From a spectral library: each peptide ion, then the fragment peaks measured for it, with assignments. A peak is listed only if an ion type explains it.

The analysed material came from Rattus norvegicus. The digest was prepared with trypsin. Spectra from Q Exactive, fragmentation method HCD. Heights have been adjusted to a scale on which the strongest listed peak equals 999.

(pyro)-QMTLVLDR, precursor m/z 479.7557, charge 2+
(175.119, 694) (y1)
(187.145, 243) (TL-28 internal)
(197.128, 56) (TL-18 internal)
(215.139, 137) (TL internal)
(243.080, 95) (b2)
(273.119, 97) (y2-17)
(290.145, 229) (y2)
(316.131, 79) (a3)
(326.116, 165) (b3-18)
(344.128, 355) (b3)
(403.229, 999) (y3)
(429.214, 67) (a4)
(439.201, 69) (b4-18)
(457.213, 98) (b4)
(502.297, 877) (y4)
(615.381, 190) (y5)
(716.422, 78) (y6)
Certainty: 0.99

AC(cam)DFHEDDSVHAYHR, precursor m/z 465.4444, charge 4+
(158.092, 89) (y1-17)
(175.119, 810) (y1)
(204.080, 171) (a2)
(232.075, 149) (b2)
(312.177, 164) (y2)
(342.171, 322) (y5^2+)
(400.161, 102) (DFH internal)
(435.222, 104) (y7^2+)
(455.867, 86) (y11^3+)
(475.240, 488) (y3)
(546.278, 999) (y4)
(614.769, 115) (y10^2+)
Certainty: 0.99

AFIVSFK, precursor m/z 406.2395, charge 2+
(147.113, 302) (y1)
(185.165, 85) (IV-28 internal)
(191.118, 999) (a2)
(213.160, 88) (IV internal)
(219.113, 329) (b2)
(233.166, 141) (FI-28 internal)
(261.160, 65) (FI internal)
(276.170, 34) (y2-18)
(277.154, 34) (y2-17)
(282.181, 60) (IVS-18 internal)
(294.181, 216) (y2)
(300.191, 86) (IVS internal)
(332.197, 29) (b3)
(381.213, 424) (y3)
(480.281, 400) (y4)
(593.365, 592) (y5)
(740.430, 82) (y6)
Certainty: 0.99

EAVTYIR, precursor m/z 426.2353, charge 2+
(143.118, 94) (AV-28 internal)
(158.092, 92) (y1-17)
(171.114, 66) (AV internal)
(173.092, 243) (a2)
(173.129, 379) (VT-28 internal)
(175.119, 593) (y1)
(183.077, 155) (b2-18)
(183.113, 68) (VT-18 internal)
(201.088, 170) (b2)
(201.124, 425) (VT internal)
(271.176, 140) (y2-17)
(282.144, 65) (b3-18)
(288.204, 356) (y2)
(383.193, 59) (b4-18)
(451.267, 406) (y3)
(552.313, 999) (y4)
(651.385, 284) (y5)
Certainty: 0.99

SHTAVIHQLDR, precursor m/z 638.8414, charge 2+
(175.119, 258) (y1)
(197.102, 128) (a2)
(225.098, 999) (b2)
(326.147, 161) (b3)
(496.251, 101) (b5)
(668.345, 164) (y5)
(781.431, 311) (y6)
(880.496, 162) (y7)
(951.533, 414) (y8)
(1052.579, 460) (y9)
Certainty: 0.99